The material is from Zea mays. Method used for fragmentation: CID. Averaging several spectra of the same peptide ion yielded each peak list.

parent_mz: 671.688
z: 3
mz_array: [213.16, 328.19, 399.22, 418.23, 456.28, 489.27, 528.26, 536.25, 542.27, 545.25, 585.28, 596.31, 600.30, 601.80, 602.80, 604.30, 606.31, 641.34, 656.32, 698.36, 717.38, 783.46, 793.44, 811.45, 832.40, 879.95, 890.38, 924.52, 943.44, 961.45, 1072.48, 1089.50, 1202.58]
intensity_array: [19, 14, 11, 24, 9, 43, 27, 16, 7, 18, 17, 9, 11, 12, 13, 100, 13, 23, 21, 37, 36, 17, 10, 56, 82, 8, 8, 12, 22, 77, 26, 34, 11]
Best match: LVDAEIGLLQEDLDAATAR - high
Monoisotopic mass: 2012.0426 Da
Order not fixed by the main ion series: L1-V2, A16-R19
Fragment matches: b2 = 213.16 | b3 = 328.19 | b4 = 399.22 | y4 = 418.23 | y5 = 489.27 | b5 = 528.26 | y10-H2O++ = 536.25 | y10++ = 545.25 | y11++ = 601.80 | y6 = 604.30 | b6 = 641.34 | b7 = 698.36 | y7 = 717.38 | a8 = 783.46 | b8-H2O = 793.44 | b8 = 811.45 | y8 = 832.40 | b9 = 924.52 | y9-H2O = 943.44 | y9 = 961.45 | y10-NH3 = 1072.48 | y10 = 1089.50 | y11 = 1202.58